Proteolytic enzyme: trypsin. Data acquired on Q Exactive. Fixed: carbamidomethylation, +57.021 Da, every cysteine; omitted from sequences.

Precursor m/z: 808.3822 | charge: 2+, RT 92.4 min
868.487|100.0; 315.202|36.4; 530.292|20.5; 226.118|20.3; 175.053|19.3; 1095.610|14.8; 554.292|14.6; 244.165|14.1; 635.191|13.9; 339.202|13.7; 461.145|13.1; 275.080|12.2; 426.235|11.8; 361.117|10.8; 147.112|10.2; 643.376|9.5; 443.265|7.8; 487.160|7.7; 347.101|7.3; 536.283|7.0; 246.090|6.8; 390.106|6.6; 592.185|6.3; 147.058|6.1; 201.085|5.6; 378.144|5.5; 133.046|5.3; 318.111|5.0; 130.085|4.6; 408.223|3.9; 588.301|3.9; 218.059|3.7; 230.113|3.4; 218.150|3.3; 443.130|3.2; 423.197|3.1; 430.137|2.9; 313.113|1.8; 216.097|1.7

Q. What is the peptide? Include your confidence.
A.
#1 [+43.0058]-MADCGGLPQISQPAK - high, 90%

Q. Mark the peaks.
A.
m/z 868.487: y(8)
m/z 315.202: y(3)
m/z 530.292: y(5)
m/z 226.118: int(PQ)
m/z 175.053: b(1)
m/z 1095.610: y(11)
m/z 554.292: int(PQISQ)
m/z 635.191: b(6)
m/z 339.202: int(LPQ)
m/z 275.080: int(CGG)
m/z 426.235: y(4)-NH3
m/z 361.117: b(3)
m/z 147.112: y(1)
m/z 643.376: y(6)
m/z 443.265: y(4)
m/z 347.101: int(ADC)
m/z 246.090: b(2)
m/z 390.106: int(DCGG)
m/z 147.058: a(1)
m/z 130.085: y(1)-NH3
m/z 218.059: int(CG)
m/z 218.150: y(2)
m/z 216.097: int(SQ)

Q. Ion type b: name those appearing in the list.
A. b1, b2, b3 and b6.